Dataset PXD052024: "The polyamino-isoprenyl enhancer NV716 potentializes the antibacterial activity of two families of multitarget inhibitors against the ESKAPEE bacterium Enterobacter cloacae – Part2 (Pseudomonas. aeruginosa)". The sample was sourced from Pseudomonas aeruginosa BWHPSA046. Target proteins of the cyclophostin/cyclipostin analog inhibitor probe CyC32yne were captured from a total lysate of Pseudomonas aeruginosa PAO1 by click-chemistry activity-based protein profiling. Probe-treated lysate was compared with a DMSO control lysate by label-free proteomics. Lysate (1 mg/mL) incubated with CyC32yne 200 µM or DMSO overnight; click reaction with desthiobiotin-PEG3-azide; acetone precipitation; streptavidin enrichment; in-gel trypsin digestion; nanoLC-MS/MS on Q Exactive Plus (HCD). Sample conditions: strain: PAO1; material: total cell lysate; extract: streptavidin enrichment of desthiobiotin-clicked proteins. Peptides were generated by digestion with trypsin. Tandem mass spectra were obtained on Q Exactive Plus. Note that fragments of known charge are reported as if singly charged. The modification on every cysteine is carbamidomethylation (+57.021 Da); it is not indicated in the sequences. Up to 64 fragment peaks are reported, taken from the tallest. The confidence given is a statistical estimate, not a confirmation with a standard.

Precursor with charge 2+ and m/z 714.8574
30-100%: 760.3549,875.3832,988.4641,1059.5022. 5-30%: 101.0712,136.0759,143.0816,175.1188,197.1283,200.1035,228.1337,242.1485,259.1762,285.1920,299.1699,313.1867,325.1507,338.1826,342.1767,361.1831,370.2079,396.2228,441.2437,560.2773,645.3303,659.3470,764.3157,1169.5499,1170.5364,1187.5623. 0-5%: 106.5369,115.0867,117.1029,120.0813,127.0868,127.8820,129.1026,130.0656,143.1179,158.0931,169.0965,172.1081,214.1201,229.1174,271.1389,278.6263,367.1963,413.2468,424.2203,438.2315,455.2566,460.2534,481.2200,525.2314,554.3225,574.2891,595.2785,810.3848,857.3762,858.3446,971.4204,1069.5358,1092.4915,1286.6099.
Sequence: AAVQAIDDANVGER, probability 99%
Chemical formula: C58H97N19O23 | Matched intensity: 81% | Bonds covered: 11 of 13 | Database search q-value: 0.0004 | Order taken from the database: G12-E13
Peak labels:
175.1188 y1 +R
361.1831 y3 +GE
460.2534 y4 +V
574.2891 y5 +N
645.3303 y6 +A
760.3549 y7 +D
875.3832 y8 +D
988.4641 y9 +I
1059.5022 y10 +A
1187.5623 y11 +Q
143.0816 b2 +AA
242.1485 b3 +V
370.2079 b4 +Q
441.2437 b5 +A
554.3225 b6 +I
158.0931 y1-17
857.3762 y8-18
858.3446 y8-17
1169.5499 y11-18
1170.5364 y11-17
424.2203 b5-17
115.0867 a2
413.2468 a5
172.1081 QA-28 internal
200.1035 QA internal
214.1201 NV internal
228.1337 VQ internal
229.1174 ID internal
271.1389 NVG internal
299.1699 AVQ internal
313.1867 QAI internal
342.1767 ANVG internal
101.0712 immonium Q